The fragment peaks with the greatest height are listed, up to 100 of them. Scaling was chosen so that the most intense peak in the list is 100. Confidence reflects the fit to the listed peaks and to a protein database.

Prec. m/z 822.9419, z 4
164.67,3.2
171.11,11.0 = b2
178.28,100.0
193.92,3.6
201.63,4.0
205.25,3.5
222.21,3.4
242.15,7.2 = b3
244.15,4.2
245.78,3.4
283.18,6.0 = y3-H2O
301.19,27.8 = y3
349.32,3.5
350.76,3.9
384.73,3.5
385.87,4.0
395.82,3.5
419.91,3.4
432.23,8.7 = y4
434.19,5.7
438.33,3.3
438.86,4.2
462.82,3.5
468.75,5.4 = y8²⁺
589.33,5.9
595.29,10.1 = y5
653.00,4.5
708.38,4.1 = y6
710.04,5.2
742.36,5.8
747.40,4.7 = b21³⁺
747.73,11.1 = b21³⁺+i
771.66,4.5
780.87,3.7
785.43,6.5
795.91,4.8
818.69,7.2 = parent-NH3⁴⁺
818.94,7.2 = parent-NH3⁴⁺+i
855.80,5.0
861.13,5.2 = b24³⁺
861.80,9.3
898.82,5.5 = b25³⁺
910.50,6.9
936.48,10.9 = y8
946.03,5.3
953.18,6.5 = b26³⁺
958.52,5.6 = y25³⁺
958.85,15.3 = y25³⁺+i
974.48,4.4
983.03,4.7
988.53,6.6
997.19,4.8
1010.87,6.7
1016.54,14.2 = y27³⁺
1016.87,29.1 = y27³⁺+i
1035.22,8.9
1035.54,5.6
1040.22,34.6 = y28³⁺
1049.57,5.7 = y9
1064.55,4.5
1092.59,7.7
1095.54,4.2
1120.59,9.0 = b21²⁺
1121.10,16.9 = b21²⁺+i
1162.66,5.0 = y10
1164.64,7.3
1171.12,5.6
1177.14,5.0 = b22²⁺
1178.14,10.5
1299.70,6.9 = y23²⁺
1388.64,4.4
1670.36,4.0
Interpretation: GIASSFQSALHILGEHHIDLILLDIYMPGK - 90%
Formula: C151H238N38O42S | Precursor mass error: +0.3 ppm | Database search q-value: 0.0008 | Observed mass: 3287.738 Da

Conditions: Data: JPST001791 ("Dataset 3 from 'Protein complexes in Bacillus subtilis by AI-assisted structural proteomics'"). The sample under study is from Bacillus subtilis subsp. subtilis str. 168. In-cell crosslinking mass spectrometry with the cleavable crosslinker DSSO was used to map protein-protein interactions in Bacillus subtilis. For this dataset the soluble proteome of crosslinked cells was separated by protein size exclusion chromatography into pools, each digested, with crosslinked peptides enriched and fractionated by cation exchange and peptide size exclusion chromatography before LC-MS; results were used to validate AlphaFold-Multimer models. The sample: strain: 168; material: cells, soluble proteome; treatment: in-cell crosslinking with DSSO; extract: crosslinked peptides enriched by cation exchange and size exclusion chromatography. Proteins were subjected to digestion with trypsin. Measurements were performed with Orbitrap Fusion Lumos as the instrument.